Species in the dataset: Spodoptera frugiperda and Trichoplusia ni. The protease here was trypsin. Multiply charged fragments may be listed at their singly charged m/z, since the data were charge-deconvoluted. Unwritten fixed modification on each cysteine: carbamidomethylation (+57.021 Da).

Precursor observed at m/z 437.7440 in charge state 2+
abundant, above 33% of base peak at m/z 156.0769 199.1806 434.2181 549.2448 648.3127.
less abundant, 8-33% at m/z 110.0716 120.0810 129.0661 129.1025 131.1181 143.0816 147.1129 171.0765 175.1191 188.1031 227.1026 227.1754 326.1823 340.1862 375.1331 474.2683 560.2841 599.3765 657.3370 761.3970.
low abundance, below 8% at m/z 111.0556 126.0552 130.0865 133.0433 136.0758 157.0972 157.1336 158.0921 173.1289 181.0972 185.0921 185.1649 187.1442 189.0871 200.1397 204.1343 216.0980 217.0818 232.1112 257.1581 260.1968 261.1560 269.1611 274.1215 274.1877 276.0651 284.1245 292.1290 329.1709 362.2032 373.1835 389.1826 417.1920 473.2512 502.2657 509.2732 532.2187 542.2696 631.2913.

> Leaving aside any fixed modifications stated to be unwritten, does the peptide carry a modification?
No reportable modification.

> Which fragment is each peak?
133.0433,imm C(cam)
158.0921,y1-NH3
175.1191,y1
199.1806,a2
227.1754,b2
257.1581,y2-NH3
274.1877,y2
276.0651,int DC
375.1331,int VDC
417.1920,y3-NH3
434.2181,y3
532.2187,y4-NH3
549.2448,y4
631.2913,y5-NH3
648.3127,y5
761.3970,y6

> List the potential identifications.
{"LLVDCVR": "confident, 99%"}

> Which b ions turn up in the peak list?
b2.

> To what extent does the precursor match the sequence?
Calculation gives m/z 437.7444, hence an error of -0.9 ppm.

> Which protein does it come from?
Eukaryotic translation initiation factor 3 subunit A (LOC118274470, A0A9R0DT39, Spodoptera frugiperda), residues 470 to 476 (shared; other genes: 2).

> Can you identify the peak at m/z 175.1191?
The peak at m/z 175.1191 is assigned to y1, which represents the last residue (R), charge 1+.